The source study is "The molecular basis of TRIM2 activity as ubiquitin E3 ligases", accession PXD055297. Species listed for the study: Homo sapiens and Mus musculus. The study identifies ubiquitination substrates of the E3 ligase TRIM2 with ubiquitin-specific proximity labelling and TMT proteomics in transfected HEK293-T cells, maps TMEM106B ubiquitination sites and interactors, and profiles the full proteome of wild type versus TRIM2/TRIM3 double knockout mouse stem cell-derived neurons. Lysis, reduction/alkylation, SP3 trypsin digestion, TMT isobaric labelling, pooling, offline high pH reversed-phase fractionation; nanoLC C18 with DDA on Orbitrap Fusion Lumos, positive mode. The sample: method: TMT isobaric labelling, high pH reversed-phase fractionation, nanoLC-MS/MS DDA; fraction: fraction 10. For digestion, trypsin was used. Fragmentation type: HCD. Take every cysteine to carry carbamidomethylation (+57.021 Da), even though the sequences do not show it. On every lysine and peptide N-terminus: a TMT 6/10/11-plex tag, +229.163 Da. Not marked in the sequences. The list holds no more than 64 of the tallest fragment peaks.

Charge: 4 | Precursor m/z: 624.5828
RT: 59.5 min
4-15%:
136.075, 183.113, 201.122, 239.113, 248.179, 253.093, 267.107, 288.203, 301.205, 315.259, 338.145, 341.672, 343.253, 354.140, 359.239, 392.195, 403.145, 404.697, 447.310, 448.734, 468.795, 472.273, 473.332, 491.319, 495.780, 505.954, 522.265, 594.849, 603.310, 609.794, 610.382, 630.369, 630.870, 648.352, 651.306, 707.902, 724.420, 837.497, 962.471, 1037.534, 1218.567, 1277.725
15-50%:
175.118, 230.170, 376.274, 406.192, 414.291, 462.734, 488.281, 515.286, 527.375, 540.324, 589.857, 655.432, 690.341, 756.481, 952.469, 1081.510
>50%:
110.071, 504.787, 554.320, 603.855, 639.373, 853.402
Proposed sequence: ALLQTHDVVAHEVYSDEALR
Posterior probability: 0.99
Modifications: only the fixed ones | Monoisotopic mass: 2494.3019 Da | Precursor error: +0.1 ppm | Matched intensity: 77% | Backbone bonds with an ion: 18 of 19 | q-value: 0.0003
Fragment matches:
- imm(H), 110.071
- imm(Y), 136.075
- y1, 175.118
- intact tag, 230.170
- internal TH, 239.113
- internal HD, 253.093
- internal HE, 267.107
- y2, 288.203
- b1, 301.205
- internal AHE, 338.145
- internal THD, 354.140
- y3, 359.239
- internal SDEA, 403.145
- b2, 414.291
- b11(3+), 472.273
- y4, 488.281
- b7-H2O(2+), 495.780
- b7(2+), 504.787
- b12(3+), 515.286
- b3, 527.375
- b8(2+), 554.320
- b9-H2O(2+), 594.849
- y5, 603.310
- b9(2+), 603.855
- y10(2+), 609.794
- b10-H2O(2+), 630.369
- b10-H2O(2+) isotope, 630.870
- b10(2+), 639.373
- b4, 655.432
- y6, 690.341
- b11(2+), 707.902
- b5, 756.481
- y7, 853.402
- y8, 952.469
- y9, 1081.510
- y10, 1218.567
- b10, 1277.725